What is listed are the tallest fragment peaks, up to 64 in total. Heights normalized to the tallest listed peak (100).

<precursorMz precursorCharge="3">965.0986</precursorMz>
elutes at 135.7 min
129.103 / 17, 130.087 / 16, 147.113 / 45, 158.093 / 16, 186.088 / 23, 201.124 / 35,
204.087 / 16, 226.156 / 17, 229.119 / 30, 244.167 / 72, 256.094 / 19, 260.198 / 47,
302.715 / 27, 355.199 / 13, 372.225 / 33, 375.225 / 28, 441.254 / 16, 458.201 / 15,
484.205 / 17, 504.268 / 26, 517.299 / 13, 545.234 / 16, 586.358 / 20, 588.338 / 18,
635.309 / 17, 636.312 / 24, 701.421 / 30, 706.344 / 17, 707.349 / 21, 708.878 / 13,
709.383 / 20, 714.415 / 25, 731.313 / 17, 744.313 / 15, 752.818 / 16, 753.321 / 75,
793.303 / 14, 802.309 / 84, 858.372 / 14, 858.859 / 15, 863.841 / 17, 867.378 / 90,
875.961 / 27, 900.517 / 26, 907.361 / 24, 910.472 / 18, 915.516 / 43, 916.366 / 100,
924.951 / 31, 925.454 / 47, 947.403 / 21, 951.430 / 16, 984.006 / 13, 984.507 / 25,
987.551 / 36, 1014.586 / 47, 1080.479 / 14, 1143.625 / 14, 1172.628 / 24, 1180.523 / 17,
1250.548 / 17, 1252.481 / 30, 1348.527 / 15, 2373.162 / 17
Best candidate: NASGQSWFS(+79.97)PPAS(+79.97)PFGQSSVQTIQPK - confident, 99%
Chemical formula: C122H183N33O45P2 | Precursor mass error: +7.6 ppm | Matched intensity: 35% | Bonds covered: 14 of 25 | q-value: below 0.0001 | Protein: Neurensin-2 (NRSN2, Q9GZP1) | Location: 176-201 | Taxon: Homo sapiens | Precursor neutral mass: 2892.274 Da
Interpreted peaks: 129.103 (y1-H2O); 130.087 (y1-NH3); 147.113 (y1); 158.093 (a2); 186.088 (b2); 226.156 (y2-H2O); 244.167 (y2); 256.094 (b3-NH3); 355.199 (y3-NH3); 372.225 (y3); 458.201 (b5); 545.234 (b6); 586.358 (y5); 708.878 (y13²⁺); 709.383 (y13²⁺ M+1); 714.415 (y6); 731.313 (b7); 875.961 (y17-H3PO4²⁺); 900.517 (y8); 924.951 (y17²⁺); 925.454 (y17²⁺ M+1); 947.403 (b9-H3PO4); 987.551 (y9); 1172.628 (y11)

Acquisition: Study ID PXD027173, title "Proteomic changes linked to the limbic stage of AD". This one is from Homo sapiens. Conditions of this sample: material: brain tissue, perirhinal cortex; clinical group: Alzheimer's disease (Braak stage III-IV); extract: Fe(III)-IMAC phosphopeptide enrichment. enzyme=trypsin. Precursors were fragmented using HCD; instrument: Q Exactive HF.